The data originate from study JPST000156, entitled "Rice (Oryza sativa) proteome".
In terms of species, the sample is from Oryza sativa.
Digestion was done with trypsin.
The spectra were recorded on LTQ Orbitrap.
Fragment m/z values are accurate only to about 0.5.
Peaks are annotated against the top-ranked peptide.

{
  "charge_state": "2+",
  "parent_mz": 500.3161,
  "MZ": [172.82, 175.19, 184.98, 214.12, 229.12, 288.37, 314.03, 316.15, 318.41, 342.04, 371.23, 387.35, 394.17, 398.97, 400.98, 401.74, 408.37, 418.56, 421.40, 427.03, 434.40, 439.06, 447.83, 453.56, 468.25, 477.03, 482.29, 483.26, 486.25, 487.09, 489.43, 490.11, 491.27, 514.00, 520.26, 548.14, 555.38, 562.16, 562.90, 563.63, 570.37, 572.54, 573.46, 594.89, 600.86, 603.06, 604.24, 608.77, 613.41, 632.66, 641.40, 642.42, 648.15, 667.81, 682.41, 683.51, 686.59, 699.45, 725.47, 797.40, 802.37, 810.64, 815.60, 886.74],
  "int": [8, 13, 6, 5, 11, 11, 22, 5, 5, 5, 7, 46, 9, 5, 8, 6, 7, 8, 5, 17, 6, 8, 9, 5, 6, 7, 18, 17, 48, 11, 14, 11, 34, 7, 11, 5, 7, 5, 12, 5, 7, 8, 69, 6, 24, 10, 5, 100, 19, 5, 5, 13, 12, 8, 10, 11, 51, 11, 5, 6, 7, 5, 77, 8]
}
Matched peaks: 175.19 = y1, 288.37 = y2, 387.35 = y3, 486.25 = y4, 573.46 = y5, 686.59 = y6, 815.60 = y7, 408.37 = y7²⁺, 886.74 = y8, 314.03 = b3, 613.41 = b6, 555.38 = y5-H2O, 491.27 = precursor-H2O²⁺, 487.09 = y4 M+1
Hits:
1. IAEISVVLR | 99%
Mods: none
Chemical formula: C45H82N12O13
Calculated monoisotopic mass: 998.6124 Da
Precursor error: +5.2 ppm
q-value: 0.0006
Observed mass: 998.618 Da